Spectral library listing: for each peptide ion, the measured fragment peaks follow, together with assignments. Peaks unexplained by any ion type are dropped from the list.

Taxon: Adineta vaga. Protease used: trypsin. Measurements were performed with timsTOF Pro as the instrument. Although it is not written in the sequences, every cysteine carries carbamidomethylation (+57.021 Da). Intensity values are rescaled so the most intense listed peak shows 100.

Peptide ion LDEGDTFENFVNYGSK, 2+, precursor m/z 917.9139
1834.811:100 "precursor"
568.275:41 "y5"
667.342:29 "y6"
1057.496:29 "y9"
928.451:26 "y8"
1204.557:22 "y10"
530.210:21 "b5"
814.406:18 "y7"
1606.703:18 "y14"
631.255:14 "b6"
454.231:14 "y4"
291.168:13 "y3"
778.327:12 "b7"
1588.683:10 "y14-18"
760.320:10 "b7-18"
1021.420:10 "b9"
1477.677:8 "y13"
1267.549:8 "b11"
907.371:6 "b8"
1721.732:6 "y15"
1040.466:6 "y9-17"
415.180:6 "b4"
730.821:6 "y13-17(2+)"
Estimated probability: 99%

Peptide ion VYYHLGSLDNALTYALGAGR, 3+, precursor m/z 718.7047
808.431:100 "y8"
707.384:69 "y7"
1233.591:61 "b11"
544.321:51 "y6"
1162.553:36 "b10"
473.285:30 "y5"
360.199:26 "y4"
921.515:25 "y9"
1447.723:20 "b13"
1429.709:18 "b13-18"
1048.511:17 "b9"
1346.676:12 "b12"
1205.594:10 "a11"
1329.644:10 "b12-17"
676.345:8 "b5"
1215.572:7 "b11-18"
820.398:6 "b7"
1592.773:6 "b14-18"
524.760:6 "b9(2+)"
1681.828:5 "b15"
563.262:5 "b4"
1318.677:5 "a12"
933.483:5 "b8"
Estimated probability: 99%

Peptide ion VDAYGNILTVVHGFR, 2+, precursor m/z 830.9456
1660.888:100 "precursor"
928.534:76 "y8"
815.454:67 "y7"
615.338:36 "y5"
1212.684:36 "y11"
516.270:34 "y4"
714.405:32 "y6"
1041.620:28 "y9"
379.209:23 "y3"
733.353:23 "b7"
1446.786:20 "y13"
603.243:18 "b6-17"
620.269:17 "b6"
1561.814:16 "y14"
1155.665:15 "y10"
286.140:14 "b3"
821.933:11 "precursor-18(2+)"
705.357:9 "a7"
607.344:7 "y11(2+)+i"
606.848:6 "y11(2+)"
407.157:5 "internal-DAYG"
688.882:5 "y12(2+)+i"
215.103:5 "b2"
335.134:5 "internal-YGN"
1543.793:4 "y14-18"
350.135:4 "internal-DAY"
688.381:4 "y12(2+)"
Estimated probability: 99%

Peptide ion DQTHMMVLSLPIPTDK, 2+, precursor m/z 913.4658
1825.916:100 "precursor"
460.243:10 "y4"
670.381:7 "y6"
843.347:5 "b7"
613.238:4 "b5"
870.494:4 "y8"
1138.544:3 "b10-18"
956.436:3 "b8"
744.280:3 "b6"
983.579:3 "y9"
442.229:3 "y4-18"
482.202:3 "b4"
1213.688:3 "y11"
1481.785:3 "y13"
791.925:2 "y14(2+)"
1082.647:2 "y10"
1692.871:2 "y15-18"
464.189:1 "b4-18"
783.458:1 "y7"
1025.457:1 "b9-18"
1156.541:1 "b10"
Estimated probability: 99%